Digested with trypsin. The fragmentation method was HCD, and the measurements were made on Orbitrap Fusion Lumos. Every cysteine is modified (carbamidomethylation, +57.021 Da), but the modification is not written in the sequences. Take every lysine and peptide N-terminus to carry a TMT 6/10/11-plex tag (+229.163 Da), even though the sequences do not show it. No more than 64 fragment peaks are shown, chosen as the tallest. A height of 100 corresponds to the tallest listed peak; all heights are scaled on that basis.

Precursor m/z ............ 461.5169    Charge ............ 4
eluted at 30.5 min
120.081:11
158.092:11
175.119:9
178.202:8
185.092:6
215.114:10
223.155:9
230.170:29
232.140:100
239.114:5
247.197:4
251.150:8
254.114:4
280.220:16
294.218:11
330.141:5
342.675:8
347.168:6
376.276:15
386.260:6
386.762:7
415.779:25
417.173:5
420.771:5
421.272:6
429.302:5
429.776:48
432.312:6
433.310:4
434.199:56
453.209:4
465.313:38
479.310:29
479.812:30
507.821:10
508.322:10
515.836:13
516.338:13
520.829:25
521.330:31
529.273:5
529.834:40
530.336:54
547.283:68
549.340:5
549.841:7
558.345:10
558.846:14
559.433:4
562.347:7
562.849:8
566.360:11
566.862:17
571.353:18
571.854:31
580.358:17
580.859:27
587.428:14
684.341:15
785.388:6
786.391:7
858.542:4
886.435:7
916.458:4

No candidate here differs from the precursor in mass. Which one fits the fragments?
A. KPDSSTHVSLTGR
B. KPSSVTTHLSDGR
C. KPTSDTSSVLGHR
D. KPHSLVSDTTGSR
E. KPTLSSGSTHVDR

Candidate B, KPSSVTTHLSDGR.

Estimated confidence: 0.99
Fragment matches:
y(1): 175.119
y(2): 232.140
y(3): 347.168
y(4): 434.199
y(5): 547.283
y(6): 684.341
y(6) 2+: 342.675
y(7): 785.388
y(8): 886.435
b(1): 587.428
b(1) 2+: 294.218
b(3) 2+: 386.260
b(4): 858.542
b(4) 2+: 429.776
b(5) 2+: 479.310
b(6) 2+: 529.834
b(7) 2+: 580.358
y(1)-NH3: 158.092
y(2)-NH3: 215.114
y(3)-NH3: 330.141
y(4)-NH3: 417.173
y(5)-H2O: 529.273
b(4)-H2O 2+: 420.771
b(6)-H2O 2+: 520.829
b(7)-H2O 2+: 571.353
a(1): 559.433
internal PS: 185.092
internal HL-CO: 223.155
internal TH: 239.114
internal HL: 251.150
internal HLSD: 453.209
whole tag: 230.170
b(5) 2+ iso1: 479.812
b(6)-H2O 2+ iso1: 521.330